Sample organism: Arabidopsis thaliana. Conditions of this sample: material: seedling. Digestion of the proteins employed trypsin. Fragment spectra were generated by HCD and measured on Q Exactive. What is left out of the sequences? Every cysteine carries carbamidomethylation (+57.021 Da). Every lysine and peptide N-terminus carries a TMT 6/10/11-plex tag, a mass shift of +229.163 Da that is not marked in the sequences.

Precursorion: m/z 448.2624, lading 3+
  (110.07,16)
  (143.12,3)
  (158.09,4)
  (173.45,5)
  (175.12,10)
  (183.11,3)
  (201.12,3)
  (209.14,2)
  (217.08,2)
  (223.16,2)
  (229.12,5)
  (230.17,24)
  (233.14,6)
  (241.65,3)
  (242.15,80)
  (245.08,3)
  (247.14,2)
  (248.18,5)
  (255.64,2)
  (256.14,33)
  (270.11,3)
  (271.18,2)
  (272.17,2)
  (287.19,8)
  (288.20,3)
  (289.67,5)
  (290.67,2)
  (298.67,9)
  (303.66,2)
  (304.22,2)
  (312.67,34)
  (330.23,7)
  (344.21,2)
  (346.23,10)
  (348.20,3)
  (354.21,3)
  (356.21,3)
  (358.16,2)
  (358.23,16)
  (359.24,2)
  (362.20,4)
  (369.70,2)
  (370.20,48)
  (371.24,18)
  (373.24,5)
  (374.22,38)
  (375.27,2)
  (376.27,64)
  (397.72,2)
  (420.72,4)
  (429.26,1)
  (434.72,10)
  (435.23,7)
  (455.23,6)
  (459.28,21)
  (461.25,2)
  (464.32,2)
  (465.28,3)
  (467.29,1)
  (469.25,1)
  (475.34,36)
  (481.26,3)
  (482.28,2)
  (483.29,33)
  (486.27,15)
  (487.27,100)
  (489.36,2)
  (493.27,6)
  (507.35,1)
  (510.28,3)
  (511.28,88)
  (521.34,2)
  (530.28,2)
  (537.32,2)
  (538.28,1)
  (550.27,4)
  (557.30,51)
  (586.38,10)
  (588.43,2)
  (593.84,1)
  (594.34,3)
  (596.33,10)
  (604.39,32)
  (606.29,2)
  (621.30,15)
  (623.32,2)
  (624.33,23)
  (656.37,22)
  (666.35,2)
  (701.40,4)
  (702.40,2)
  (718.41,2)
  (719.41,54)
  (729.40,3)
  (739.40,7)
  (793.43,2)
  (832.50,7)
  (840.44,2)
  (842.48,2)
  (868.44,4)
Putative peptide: GSHLDEVK 99%
Modified residues: only the fixed ones | Error: -0.3 ppm | Matched intensity: 49% | Observed mass: 1341.765 Da
Assignments:
ion	m/z
b3	511.28
y1	376.27
y4	719.41
b5 2+	370.20
b2	374.22
y2	475.34
a3	483.29
b3 2+	256.14
y3	604.39
cleaved tag	230.17
Imm-H	110.07
a2	346.23
b6 2+	434.72
y3-H2O	586.38
b1	287.19
b5	739.40
y5	832.50
b3-H2O	493.27
int(LD)	229.12
y4-H2O	701.40
b6	868.44
int(DE)	245.08
int(LD-CO)	201.12
b2-H2O	356.21
a6	840.44
int(LDE)	358.16
b3-H2O 2+	247.14
int(DE-CO)	217.08